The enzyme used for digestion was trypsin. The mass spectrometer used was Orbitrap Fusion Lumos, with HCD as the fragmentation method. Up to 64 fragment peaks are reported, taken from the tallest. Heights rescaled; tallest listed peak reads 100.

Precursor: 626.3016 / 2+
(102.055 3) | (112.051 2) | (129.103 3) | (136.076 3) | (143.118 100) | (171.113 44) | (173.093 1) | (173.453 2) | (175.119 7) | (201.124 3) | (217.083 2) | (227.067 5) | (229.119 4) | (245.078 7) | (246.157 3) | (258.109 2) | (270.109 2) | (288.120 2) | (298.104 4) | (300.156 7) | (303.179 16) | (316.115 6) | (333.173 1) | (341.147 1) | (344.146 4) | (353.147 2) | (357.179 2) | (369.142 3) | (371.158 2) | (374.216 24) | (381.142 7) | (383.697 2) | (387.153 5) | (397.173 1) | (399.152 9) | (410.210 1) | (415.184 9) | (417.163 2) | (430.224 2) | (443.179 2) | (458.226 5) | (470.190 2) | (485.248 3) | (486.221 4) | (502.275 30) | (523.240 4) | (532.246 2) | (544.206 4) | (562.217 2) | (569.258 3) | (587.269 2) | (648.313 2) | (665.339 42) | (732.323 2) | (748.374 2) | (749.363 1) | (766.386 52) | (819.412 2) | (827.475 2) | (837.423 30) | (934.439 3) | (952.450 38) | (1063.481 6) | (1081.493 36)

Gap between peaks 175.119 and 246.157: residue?
The interval measures 71.038 and matches alanine (A), residue mass 71.037.

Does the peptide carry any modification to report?
None to report.

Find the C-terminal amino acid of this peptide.
Arginine, i.e. R.

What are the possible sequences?
AVEDATYQAGAR (99%)

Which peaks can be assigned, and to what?
- 175.119: y_1
- 246.157: y_2
- 303.179: y_3
- 374.216: y_4
- 502.275: y_5
- 665.339: y_6
- 333.173: y_6(2+)
- 766.386: y_7
- 383.697: y_7(2+)
- 837.423: y_8
- 952.450: y_9
- 1081.493: y_10
- 171.113: b_2
- 300.156: b_3
- 415.184: b_4
- 486.221: b_5
- 587.269: b_6
- 485.248: y_5-17
- 648.313: y_6-17
- 748.374: y_7-18
- 749.363: y_7-17
- 819.412: y_8-18
- 410.210: y_8-18(2+)
- 934.439: y_9-18
- 1063.481: y_10-18
- 532.246: y_10-18(2+)
- 397.173: b_4-18
- 569.258: b_6-18
- 732.323: b_7-18
- 143.118: a_2
- 458.226: a_5
- 173.093: int(AT)
- 201.124: int(VE-28)
- 217.083: int(ED-28)
- 227.067: int(ED-18)
- 229.119: int(VE)
- 245.078: int(ED)
- 270.109: int(DAT-18)
- 288.120: int(DAT)
- 298.104: int(EDA-18)
- 316.115: int(EDA)
- 344.146: int(VED)
- 417.163: int(EDAT)
- 102.055: imm E
- 136.076: imm Y

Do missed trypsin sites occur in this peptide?
Missed sites: 0.

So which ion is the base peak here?
Ion a_2 is the peak at m/z 143.118: the first 2 residues (AV), charge 1+, minus CO.

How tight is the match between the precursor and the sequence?
The calculated m/z is 626.3018, so the error is -0.4 ppm.

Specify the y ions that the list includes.
y1, y2, y3, y4, y5, y6, y7, y8, y9 and y10.